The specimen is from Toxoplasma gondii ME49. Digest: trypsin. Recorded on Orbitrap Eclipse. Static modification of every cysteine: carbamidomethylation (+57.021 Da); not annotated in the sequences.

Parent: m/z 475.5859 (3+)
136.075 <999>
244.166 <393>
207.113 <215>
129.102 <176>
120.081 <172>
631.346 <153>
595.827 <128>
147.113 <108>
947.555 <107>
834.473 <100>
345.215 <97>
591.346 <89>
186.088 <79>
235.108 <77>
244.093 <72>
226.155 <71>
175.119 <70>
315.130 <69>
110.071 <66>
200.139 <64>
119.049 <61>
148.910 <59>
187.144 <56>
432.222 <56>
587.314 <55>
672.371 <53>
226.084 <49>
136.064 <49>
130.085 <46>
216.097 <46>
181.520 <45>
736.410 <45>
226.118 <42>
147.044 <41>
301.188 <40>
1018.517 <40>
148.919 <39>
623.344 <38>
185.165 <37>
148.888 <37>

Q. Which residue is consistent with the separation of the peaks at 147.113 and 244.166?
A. For a gap of 97.053, the match is proline (P), with residue mass 97.053.

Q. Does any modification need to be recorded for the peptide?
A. No, none.

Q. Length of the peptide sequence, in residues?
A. 12 residues in total.

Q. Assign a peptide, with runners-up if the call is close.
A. YANELDKFVTPK, 99%

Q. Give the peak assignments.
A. imm(F) 120.081, y1-H2O 129.102, y1-NH3 130.085, imm(Y) 136.075, y1 147.113, internal-AN 186.088, a2 207.113, internal-NE-CO 216.097, internal-NE-H2O 226.084, y2-H2O 226.155, b2 235.108, internal-NE 244.093, y2 244.166, internal-ANE 315.130, y3 345.215, y10-NH3²⁺ 587.314, y5 591.346, y10²⁺ 595.827, y11²⁺ 631.346, y7 834.473, y8 947.555

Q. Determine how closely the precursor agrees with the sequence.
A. The calculated m/z equals 475.5855; accordingly, the error equals +0.8 ppm.

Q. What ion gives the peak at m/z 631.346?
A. The ion at m/z 631.346 is y11²⁺, corresponding to the last 11 residues (ANELDKFVTPK), charge 2+.

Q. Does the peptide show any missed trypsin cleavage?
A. 1, C-terminal to K7.